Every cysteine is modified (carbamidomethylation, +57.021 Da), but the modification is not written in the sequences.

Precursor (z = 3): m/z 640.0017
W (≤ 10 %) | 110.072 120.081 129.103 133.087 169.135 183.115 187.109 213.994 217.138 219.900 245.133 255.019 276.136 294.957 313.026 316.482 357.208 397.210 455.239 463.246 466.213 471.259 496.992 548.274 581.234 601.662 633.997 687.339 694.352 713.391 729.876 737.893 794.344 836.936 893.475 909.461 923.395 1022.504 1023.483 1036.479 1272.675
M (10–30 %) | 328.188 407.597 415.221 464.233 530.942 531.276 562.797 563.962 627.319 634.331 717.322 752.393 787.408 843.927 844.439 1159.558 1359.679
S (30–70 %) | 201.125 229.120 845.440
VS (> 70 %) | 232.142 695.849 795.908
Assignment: DLVSLHEAQPDRLPDGR
ID confidence: almost certain
Other contenders: none
Formula: C81H132N26O28
Bond coverage: 11 of 16
Source protein: RAS guanyl-releasing protein 4 (RASGRP4, Q8TDF6)
Residues: 357-373
Organism: Homo sapiens
Observed mass: 1916.983 Da
Residues the ladder does not order: A8-Q9, P10-D11, R12-L13, P14-D15, G16-R17
Marked peaks: 110.072 (imm. H), 187.109 (VS internal), 201.125 (a2), 229.120 (b2), 232.142 (y2), 328.188 (b3), 357.208 (y6^2), 397.210 (b4-H2O), 415.221 (b4), 463.246 (y8^2), 530.942 (y14^3), 531.276 (y14^3 isotope), 562.797 (y10^2), 563.962 (y15^3), 601.662 (y16^3), 627.319 (y11^2), 633.997 (parent-H2O^3), 634.331 (parent-NH3^3), 687.339 (y12-NH3^2), 694.352 (PDRLPD internal), 695.849 (y12^2), 737.893 (b13^2), 752.393 (y13^2), 795.908 (y14^2), 836.936 (y15-NH3^2), 843.927 (b15^2), 845.440 (y15^2), 893.475 (y16-NH3^2)

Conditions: The sample under study is from Homo sapiens. Protein digestion was performed with trypsin. The fragments were produced by HCD.